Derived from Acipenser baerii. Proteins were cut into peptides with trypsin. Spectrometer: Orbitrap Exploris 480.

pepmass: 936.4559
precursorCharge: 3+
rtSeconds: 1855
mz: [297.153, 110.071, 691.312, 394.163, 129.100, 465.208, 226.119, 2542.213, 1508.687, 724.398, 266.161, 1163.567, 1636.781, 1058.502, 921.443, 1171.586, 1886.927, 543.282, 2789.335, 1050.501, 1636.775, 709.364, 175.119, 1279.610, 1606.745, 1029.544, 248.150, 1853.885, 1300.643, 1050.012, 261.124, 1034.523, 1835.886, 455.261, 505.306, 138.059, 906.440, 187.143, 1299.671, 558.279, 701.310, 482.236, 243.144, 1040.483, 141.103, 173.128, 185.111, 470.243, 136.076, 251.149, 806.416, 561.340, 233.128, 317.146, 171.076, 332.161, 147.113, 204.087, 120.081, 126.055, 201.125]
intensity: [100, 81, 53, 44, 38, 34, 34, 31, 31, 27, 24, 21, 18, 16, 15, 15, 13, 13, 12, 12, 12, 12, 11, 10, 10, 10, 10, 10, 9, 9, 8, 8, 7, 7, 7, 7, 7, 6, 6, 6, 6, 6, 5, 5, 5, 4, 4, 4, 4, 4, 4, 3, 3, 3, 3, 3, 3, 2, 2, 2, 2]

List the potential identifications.
HKTDLNPDHLKGGDDLDPDYVLSSR (confident, 99%)

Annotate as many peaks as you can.
175.119 is y1 +R, 561.340 is y5, 724.398 is y6 +Y, 1279.610 is y11, 1508.687 is y14 +GGD, 1636.781 is y15 +K, 1886.927 is y17 +HL, 1050.012 is y19^2+ +PD, 1163.567 is y21^2+ +LN, 2542.213 is y23 +TD, 266.161 is b2 +HK, 482.236 is b4 +TD, 709.364 is b6 +LN, 806.416 is b7 +P, 921.443 is b8 +D, 1058.502 is b9 +H, 1171.586 is b10 +L, 1299.671 is b11 +K, 248.150 is b2-H2O, 465.208 is b4-NH3, 1040.483 is b9-H2O, 1853.885 is b17-H2O, 173.128 is int. LS-CO, 201.125 is int. LS, 243.144 is int. KGG, 251.149 is int. HL, 110.071 is immonium H, 136.076 is immonium Y